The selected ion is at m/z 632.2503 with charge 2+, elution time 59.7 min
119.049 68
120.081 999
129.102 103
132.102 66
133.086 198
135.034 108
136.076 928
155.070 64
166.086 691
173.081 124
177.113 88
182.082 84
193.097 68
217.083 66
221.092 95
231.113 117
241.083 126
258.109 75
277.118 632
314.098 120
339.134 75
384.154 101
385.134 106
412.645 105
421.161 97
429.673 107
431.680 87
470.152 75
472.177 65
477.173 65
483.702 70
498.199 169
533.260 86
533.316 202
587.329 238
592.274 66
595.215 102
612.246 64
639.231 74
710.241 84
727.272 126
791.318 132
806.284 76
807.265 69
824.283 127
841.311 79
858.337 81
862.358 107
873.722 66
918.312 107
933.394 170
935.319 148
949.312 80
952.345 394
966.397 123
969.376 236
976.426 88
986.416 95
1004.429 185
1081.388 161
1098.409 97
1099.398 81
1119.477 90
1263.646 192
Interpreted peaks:
| m/z | ion |
|---|---|
| 166.086 | y1+ |
| 221.092 | b2+ |
| 384.154 | b3+ |
| 498.199 | b4+ |
| 612.246 | b5+ |
| 727.272 | b6+ |
| 841.311 | b7+ |
| 969.376 | b8+ |
| 1098.409 | b9+ |
| 277.118 | y2-H2O+ |
| 595.215 | b5-NH3+ |
| 710.241 | b6-NH3+ |
| 824.283 | b7-NH3+ |
| 952.345 | b8-NH3+ |
| 1081.388 | b9-NH3+ |
| 193.097 | a2+ |
| 258.109 | QE internal |
| 472.177 | NDNQ internal |
| 120.081 | immonium F |
| 136.076 | immonium Y |
Interpretation: YGYNNDNQEF
Confidence: 99%
Modifications: none
Formula: C55H70N14O21
Theoretical neutral mass: 1262.4840 Da
Matched intensity: 53%
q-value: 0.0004
Protein: Heterogeneous nuclear ribonucleoprotein R (HNRNPR, O43390)
Residues: 614-623
Protein's organism: Homo sapiens
Residues the ladder does not order: Y1-G2

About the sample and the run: Source organism: Homo sapiens. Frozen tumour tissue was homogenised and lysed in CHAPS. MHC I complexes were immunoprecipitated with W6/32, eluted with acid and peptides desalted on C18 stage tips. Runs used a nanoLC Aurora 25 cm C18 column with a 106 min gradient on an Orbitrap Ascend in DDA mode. Sample details: material: primary tumor tissue (large intestine); clinical group: colorectal adenocarcinoma; extract: HLA class I peptides (W6/32 immunoprecipitation). Note that the peptides were measured with no protease digestion. Tandem mass spectra were obtained on Orbitrap Ascend.